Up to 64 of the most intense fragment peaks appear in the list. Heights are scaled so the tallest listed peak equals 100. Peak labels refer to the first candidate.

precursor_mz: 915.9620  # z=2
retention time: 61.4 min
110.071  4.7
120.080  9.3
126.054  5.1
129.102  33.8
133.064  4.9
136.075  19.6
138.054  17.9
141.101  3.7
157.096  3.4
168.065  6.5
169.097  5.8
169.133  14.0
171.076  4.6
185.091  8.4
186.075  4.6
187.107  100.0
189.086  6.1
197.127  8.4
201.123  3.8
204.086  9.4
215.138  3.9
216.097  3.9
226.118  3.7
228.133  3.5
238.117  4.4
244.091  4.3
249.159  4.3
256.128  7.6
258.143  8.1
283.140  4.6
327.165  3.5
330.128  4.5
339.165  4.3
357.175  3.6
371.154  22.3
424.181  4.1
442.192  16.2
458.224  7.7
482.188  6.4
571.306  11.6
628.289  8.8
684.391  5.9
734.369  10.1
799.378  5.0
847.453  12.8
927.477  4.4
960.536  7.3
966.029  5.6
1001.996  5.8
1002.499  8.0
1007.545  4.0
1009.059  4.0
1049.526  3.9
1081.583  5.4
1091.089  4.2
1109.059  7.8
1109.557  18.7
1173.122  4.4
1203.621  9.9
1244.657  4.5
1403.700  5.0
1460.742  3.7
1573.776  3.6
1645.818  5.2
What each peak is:
187.107  y2+
258.143  y3+
628.289  y7+
734.369  b6+
847.453  b7+
960.536  b8+
1203.621  b10+
1573.776  b14+
169.097  y2-H2O+
249.159  a2+
238.117  int PSA-H2O
256.128  int PSA
330.128  int DDV
339.165  int LNE-H2O
357.175  int LNE
371.154  int PSAD
442.192  int PSADA
458.224  int KDDV
136.075  imm. Y
Likeliest peptide: YIKDDVILNEPSADAPA (90%)
Modifications: none
Molecular formula: C81H127N19O29
Calculated monoisotopic mass: 1829.9047 Da
From protein: Integral membrane protein 2B (ITM2B, Q9Y287)
Protein's organism: Homo sapiens
Observed mass: 1829.909 Da

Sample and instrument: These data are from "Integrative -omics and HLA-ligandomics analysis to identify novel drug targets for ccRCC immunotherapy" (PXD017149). The sample analysed here came from Homo sapiens. HLA ligandomics of clear cell renal cell carcinoma tumors, paired non-tumor kidney tissue and benign tissues was used to find tumor-exclusive HLA-presented peptides. These were intersected with ccRCC-enriched pathway genes from transcriptomics to propose immunotherapy targets. The samples were not digested with a protease. Run on LTQ Orbitrap, fragmented with HCD.